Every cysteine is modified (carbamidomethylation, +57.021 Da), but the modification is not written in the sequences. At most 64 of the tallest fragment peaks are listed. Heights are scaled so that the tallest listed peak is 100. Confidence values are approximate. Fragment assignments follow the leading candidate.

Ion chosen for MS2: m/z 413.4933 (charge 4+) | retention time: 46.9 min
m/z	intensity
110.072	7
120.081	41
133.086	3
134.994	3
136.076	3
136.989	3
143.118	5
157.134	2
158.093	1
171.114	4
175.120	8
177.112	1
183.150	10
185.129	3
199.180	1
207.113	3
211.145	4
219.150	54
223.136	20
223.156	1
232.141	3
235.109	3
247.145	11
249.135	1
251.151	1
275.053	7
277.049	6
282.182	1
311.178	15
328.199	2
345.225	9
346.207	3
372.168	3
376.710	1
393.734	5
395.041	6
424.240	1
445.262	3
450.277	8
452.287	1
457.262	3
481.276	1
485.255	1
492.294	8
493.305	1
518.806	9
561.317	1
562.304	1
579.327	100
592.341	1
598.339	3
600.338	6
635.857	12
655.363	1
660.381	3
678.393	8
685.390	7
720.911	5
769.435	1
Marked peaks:
175.120: y1
445.262: y3
223.136: y3^2
393.734: y6^2
450.277: y7^2
518.806: y8^2
346.207: y8^3
600.338: y9^2
635.857: y10^2
424.240: y10^3
685.390: y11^2
457.262: y11^3
720.911: y12^2
211.145: b2
282.182: b3
452.287: b5
376.710: b7^2
158.093: y1-NH3
655.363: y5-H2O
769.435: y6-NH3
183.150: a2
372.168: int AYH
485.255: int AYHL
110.072: imm H
136.076: imm Y
Candidates, best first:
* PLAVAYHLIIDNRR | secure
Molecular formula: C75H123N23O19
Monoisotopic mass: 1649.9366 Da
Mass error: +4.6 ppm
Protein: 5'-AMP-activated protein kinase catalytic subunit alpha-1 (PRKAA1, Q13131)
Residues: 330-343
Taxon: Homo sapiens
Measured neutral mass: 1649.944 Da

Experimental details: Sample: Homo sapiens. Ions fragmented via HCD.